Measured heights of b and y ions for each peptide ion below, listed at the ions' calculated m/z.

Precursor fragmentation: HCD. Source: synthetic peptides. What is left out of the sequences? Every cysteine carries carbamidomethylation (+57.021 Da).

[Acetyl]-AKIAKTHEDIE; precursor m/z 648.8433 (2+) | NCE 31
518.7747,100 = b9^2
942.4527,55 = y8
575.3168,47 = b10^2
355.2340,42 = b3
242.1499,27 = b2
1055.5367,26 = y9
871.4156,17 = y7
642.2729,16 = y5
261.1445,14 = y2
426.2711,14 = b4
743.3206,14 = y6
1036.5422,14 = b9
592.3195,13 = y10^2
148.0604,10 = y1
461.2613,10 = b8^2
792.4727,7 = b7
921.5153,6 = b8
528.2720,5 = y9^2
396.7400,4 = b7^2
554.3661,4 = b5
655.4138,4 = b6
505.2140,2 = y4
1149.6262,2 = b10
376.1714,1 = y3
1183.6317,1 = y10

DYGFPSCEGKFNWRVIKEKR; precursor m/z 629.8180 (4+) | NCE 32
678.6949,100 = y16^3
336.1190,40 = b3
279.0975,36 = b2
303.2139,24 = y2
175.1190,15 = y1
746.7249,15 = y18^3
646.3440,11 = y15^3
969.0123,9 = y15^2
727.7177,7 = y17^3
780.9597,7 = y12^2
617.3333,5 = y14^3
845.4810,5 = y13^2
925.4963,5 = y14^2
688.4015,4 = y10^2
1017.5387,2 = y16^2

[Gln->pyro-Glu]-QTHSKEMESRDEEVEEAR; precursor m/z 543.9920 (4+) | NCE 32
504.2412,100 = y4
785.8256,98 = b13^2
375.1987,60 = y3
674.8024,43 = y11^2
246.1561,41 = y2
524.2195,35 = b13^3
835.3597,35 = b14^2
610.2811,33 = y10^2
740.3226,27 = y12^2
608.6074,22 = y15^3
350.1459,21 = b3
603.3097,21 = y5
175.1190,19 = y1
721.3043,19 = b12^2
804.8439,14 = y13^2
347.6614,13 = b6^2
732.3522,13 = y6
565.2729,12 = b5
437.1779,9 = b4
694.3155,9 = b6
656.7830,8 = b11^2
438.1911,6 = b11^3
557.2422,6 = b14^3
413.1816,5 = b7^2
481.2053,5 = b12^3
252.6243,4 = y4^2
283.1401,4 = b5^2
302.1585,4 = y5^2
654.2937,4 = y16^3
213.0870,3 = b2

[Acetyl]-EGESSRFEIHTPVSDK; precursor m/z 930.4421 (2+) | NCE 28
545.2930,100 = y5
857.3893,39 = b15^2
1315.5913,30 = b11
349.1718,25 = y3
646.3406,25 = y6
964.4007,19 = b8
1214.5437,19 = b10
658.2993,18 = b11^2
1077.4847,17 = b9
844.9156,16 = y15^2
756.3599,15 = b13^2
783.3995,10 = y7
607.7755,9 = b10^2
896.4836,7 = y8
751.8835,6 = y13^2
262.1397,5 = y2
706.8257,5 = b12^2
799.8759,5 = b14^2
448.2402,4 = y4
688.2897,4 = b6
147.1128,3 = y1
835.3581,3 = b7
1511.7125,3 = b13
1172.5946,2 = y10
358.1245,1 = b3
1025.5262,1 = y9

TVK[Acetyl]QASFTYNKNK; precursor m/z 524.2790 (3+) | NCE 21
685.8568,100 = y11^2
201.1234,14 = b2
600.8040,14 = y10^2
371.2289,3 = b3
536.7747,3 = y9^2
735.3910,3 = y12^2
666.3569,2 = y5
767.4046,2 = y6
384.2060,1 = y6^2
501.2562,1 = y8^2
503.2936,1 = y4
591.7931,1 = b10^2

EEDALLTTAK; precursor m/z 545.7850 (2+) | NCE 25
533.3293,100 = y5
646.4134,62 = y6
420.2453,58 = y4
832.4775,51 = y8
717.4505,20 = y7
319.1976,15 = y3
259.0925,12 = b2
218.1499,6 = y2
147.1128,4 = y1
374.1194,3 = b3
416.7424,3 = y8^2
445.1565,3 = b4
961.5201,3 = y9
323.7103,2 = y6^2
359.2289,2 = y7^2
558.2406,2 = b5

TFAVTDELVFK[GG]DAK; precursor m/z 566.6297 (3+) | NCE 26
722.3832,100 = y5
725.3828,72 = y12^2
821.4516,51 = y6
249.1234,46 = b2
640.3301,35 = y10^2
575.3148,25 = y4
764.3461,22 = b7
320.1605,19 = b3
689.8643,19 = y11^2
218.1499,17 = y2
934.5356,15 = y7
877.4302,13 = b8
1279.6528,13 = y10
333.1768,12 = y3
411.2294,11 = y6^2
361.6952,9 = y5^2
1178.6052,8 = y9
1063.5782,7 = y8
147.1128,6 = y1
419.2289,6 = b4
798.9171,6 = y13^2
635.3035,4 = b6
776.3881,4 = b13^2
467.7715,2 = y7^2
520.2766,2 = b5
532.2928,2 = y8^2
589.8062,2 = y9^2
976.4986,2 = b9